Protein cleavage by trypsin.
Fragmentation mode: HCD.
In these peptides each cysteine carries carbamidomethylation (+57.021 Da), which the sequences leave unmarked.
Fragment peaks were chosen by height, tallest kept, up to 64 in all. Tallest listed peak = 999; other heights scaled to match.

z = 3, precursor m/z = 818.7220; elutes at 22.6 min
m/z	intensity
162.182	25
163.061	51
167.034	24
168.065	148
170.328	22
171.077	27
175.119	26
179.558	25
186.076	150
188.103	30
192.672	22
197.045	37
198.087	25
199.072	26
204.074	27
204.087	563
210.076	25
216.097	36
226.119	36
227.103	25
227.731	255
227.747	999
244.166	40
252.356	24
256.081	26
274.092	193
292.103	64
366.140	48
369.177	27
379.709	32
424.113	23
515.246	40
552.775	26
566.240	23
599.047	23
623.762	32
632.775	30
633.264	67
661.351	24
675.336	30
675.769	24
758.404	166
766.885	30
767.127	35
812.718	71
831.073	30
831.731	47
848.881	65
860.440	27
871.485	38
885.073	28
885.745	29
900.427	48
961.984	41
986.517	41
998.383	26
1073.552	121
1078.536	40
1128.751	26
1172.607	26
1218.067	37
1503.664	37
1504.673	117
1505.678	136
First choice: QSPANGHSSTNNSVSDLPSTTQPK, good, 90%
Modified residues: none; Formula: C99H160N32O41; Calculated monoisotopic mass: 2453.1419 Da; Precursor mass error: +0.9 ppm; Explained intensity: 18%; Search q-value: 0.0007; Neutral mass: 2453.144 Da
Fragment ions: 188.10 a2+; 198.09 b2-H2O+; 199.07 b2-NH3+; 216.10 b2+; 244.17 y2+; 379.71 y7++; 632.78 b13-H2O++; 633.26 b13-NH3++; 661.35 y6+; 758.40 y7+; 812.72 precursor-H2O+++; 848.88 b17++; 871.49 y8+; 986.52 y9+; 1073.55 y10+; 1172.61 y11+